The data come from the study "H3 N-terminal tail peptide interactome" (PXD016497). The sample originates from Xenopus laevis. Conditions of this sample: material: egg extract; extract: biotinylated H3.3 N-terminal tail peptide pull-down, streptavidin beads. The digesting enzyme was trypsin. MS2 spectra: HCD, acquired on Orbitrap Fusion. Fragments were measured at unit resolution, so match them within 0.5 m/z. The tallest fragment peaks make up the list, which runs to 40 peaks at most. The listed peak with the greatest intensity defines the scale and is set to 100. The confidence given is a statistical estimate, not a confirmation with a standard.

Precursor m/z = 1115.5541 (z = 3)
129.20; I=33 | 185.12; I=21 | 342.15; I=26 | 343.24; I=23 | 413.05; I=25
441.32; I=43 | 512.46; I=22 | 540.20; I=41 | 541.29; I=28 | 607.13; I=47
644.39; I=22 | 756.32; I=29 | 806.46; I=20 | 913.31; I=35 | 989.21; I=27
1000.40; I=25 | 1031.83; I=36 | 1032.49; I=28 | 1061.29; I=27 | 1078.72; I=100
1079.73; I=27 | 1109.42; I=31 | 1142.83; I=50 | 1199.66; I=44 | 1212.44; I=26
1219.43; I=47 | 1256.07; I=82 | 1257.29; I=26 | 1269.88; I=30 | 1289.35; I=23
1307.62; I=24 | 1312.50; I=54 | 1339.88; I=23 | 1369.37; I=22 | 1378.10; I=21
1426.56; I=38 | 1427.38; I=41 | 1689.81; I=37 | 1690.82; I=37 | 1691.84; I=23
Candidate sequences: unknown